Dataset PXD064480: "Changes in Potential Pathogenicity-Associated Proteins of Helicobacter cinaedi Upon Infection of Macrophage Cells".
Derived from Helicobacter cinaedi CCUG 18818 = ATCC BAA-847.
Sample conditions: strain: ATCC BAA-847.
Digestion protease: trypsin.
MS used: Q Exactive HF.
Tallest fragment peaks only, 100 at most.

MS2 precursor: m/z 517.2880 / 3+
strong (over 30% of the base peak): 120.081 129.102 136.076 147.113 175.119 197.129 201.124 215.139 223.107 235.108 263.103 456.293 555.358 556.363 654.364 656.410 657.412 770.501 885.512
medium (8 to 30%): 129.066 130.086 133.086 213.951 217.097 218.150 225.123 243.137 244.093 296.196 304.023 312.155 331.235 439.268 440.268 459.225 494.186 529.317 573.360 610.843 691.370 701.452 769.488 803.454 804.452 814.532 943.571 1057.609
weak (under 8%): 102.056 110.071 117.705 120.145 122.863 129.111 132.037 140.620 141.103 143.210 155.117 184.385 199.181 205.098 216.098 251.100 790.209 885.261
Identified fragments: 102.056 -> a_1 | 129.102 -> y_1-H2O | 130.086 -> y_1-NH3 | 136.076 -> Y immonium | 147.113 -> y_1 | 201.124 -> y_2-NH3 | 215.139 -> a_2 | 218.150 -> y_2 | 225.123 -> b_2-H2O | 243.137 -> b_2 | 312.155 -> b_3-H2O | 331.235 -> y_3 | 494.186 -> int SYNE | 529.317 -> y_9 2+ | 555.358 -> y_5-H2O | 573.360 -> y_5 | 610.843 -> y_10 2+ | 654.364 -> y_11 2+ | 701.452 -> y_6 | 814.532 -> y_7 | 943.571 -> y_8 | 1057.609 -> y_9
Suggested sequence: EISYNELKELIAK - 99%
Modifications: none; Formula: C70H116N16O23; Precursor mass error: +1.4 ppm; Share of listed intensity explained: 32%; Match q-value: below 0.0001; Protein: ATP-dependent zinc metalloprotease FtsH (ftsH_2, A0AAI8ML69); Residues: 51-63; Taxon: Helicobacter cinaedi; Observed mass: 1548.842 Da; Residues whose order the peaks leave open: E1-I2, E9-L10